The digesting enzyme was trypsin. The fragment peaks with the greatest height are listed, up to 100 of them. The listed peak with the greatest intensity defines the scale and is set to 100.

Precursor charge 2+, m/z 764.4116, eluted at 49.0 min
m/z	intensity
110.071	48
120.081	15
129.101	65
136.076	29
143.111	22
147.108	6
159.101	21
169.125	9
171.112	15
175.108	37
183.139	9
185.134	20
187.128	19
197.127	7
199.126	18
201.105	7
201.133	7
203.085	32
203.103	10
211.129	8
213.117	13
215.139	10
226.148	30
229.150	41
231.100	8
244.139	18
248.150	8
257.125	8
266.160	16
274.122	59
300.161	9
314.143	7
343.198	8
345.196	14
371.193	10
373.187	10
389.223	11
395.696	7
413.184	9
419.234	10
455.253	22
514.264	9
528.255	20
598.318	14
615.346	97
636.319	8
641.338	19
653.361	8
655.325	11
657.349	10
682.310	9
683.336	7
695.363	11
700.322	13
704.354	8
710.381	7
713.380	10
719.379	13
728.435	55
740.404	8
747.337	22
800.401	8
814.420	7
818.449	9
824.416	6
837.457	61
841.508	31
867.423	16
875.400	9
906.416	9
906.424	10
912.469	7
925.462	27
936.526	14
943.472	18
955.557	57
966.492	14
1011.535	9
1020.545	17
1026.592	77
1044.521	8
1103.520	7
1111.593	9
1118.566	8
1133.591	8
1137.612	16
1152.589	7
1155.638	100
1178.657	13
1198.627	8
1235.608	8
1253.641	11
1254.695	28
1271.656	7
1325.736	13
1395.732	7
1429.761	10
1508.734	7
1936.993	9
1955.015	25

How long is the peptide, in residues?
It contains 14 residues.

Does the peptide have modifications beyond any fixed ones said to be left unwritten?
No.

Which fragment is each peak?
  615.346 y5
  728.435 y6
  841.508 y7
  955.557 y8
  1026.592 y9
  1155.638 y10
  1254.695 y11
  1325.736 y12
  203.085 b2
  274.122 b3
  373.187 b4
  800.401 b8
  598.318 y5-NH3
  1137.612 y10-H2O
  345.196 a4
  371.193 internal AAVE

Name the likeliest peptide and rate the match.
MAAVEANLLPETLR
Posterior probability: 99%

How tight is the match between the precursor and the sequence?
Error -2.6 ppm vs. calculated m/z 764.4136.